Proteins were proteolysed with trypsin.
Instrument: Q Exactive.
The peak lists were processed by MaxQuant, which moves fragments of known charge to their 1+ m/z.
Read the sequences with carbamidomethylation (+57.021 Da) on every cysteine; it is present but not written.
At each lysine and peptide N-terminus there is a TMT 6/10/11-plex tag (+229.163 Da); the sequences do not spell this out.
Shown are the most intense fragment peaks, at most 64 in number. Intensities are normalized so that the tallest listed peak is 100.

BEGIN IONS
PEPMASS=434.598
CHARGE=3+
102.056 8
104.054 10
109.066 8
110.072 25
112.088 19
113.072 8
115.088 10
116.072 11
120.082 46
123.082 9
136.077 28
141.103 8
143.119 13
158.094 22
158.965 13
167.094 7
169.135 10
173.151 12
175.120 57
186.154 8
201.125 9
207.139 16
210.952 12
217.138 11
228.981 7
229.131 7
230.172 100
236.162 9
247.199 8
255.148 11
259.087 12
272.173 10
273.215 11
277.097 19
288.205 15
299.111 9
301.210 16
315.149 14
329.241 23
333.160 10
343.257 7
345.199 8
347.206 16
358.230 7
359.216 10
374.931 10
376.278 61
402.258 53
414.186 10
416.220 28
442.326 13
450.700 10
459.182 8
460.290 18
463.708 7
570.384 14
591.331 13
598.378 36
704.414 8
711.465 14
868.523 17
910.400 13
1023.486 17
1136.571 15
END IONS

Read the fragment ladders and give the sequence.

Precursor (3+) at m/z 434.598: neutral mass 1300.772 Da.

y ions: C-terminus first, starting mass water plus a proton (19.018):
y1 175.120: +156.102 = R
y3 347.206: +172.086 = a gap that fits A + T (order open)
y4 460.290: +113.084 = L/I
y5 591.331: +131.041 = M
y6 704.414: +113.083 = L/I
Spacing between the final y ion and MH+: 597.37 = a stretch that the mass alone does not identify

Beginning at a proton (1.007), read the b ions from the N-terminus:
b1 301.210: +300.203 = A with the terminal +229.16
b2 402.258: +101.048 = T
b4 598.378: +196.120 = a gap that fits P + V (order open)
b5 711.465: +113.087 = L/I

Putting the steps together: AT(196.120 Da)LML(172.086 Da)R. This is not a full sequence. L = Leu or Ile.

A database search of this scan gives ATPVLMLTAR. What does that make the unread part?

The gap of 196.120 is PV, calculated 196.121.
The gap of 172.086 is TA, calculated 172.085.
Calculated mass 1300.774 Da; observed 1300.772 Da.

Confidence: 99%
Ions assigned: 104.05 [M immonium] | 112.09 [R-NH3 immonium] | 158.09 [y1-NH3] | 175.12 [y1] | 229.13 [y2-NH3] | 230.17 [whole tag] | 273.22 [a1] | 301.21 [b1] | 347.21 [y3] | 402.26 [b2] | 460.29 [y4] | 570.38 [a4] | 591.33 [y5] | 598.38 [b4] | 704.41 [y6] | 711.47 [b5]